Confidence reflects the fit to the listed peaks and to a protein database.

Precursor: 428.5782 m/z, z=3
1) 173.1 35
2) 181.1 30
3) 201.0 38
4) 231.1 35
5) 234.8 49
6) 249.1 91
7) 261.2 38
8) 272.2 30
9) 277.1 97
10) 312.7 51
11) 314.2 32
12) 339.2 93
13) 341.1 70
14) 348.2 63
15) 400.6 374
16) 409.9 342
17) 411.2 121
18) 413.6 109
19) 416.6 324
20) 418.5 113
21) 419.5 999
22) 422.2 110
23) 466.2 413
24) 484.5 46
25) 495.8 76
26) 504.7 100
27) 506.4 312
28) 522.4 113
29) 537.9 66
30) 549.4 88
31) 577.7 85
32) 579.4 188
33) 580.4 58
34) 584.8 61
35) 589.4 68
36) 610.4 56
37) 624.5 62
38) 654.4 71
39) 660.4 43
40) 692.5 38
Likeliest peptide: DK[Label:2H(4)]ELVASAGLDR[Label:13C(6)]
Match confidence: possible, 55%
Competing matches: none close
Identified fragments: 181.1 y1; 312.7 y6(2+); 339.2 y7-18(2+); 409.9 b8(2+); 466.2 y4; 584.8 y11(2+); 589.4 b5; 624.5 y6; 660.4 b6

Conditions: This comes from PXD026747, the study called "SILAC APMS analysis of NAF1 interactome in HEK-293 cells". The biological material was derived from Homo sapiens. Conditions of this sample: strain: Flp-In T-REx 293; material: cells; time: 3 h induction. Digestion enzyme: trypsin. Run on LTQ Orbitrap Elite. MS2 resolution: low (0.5 m/z tolerance).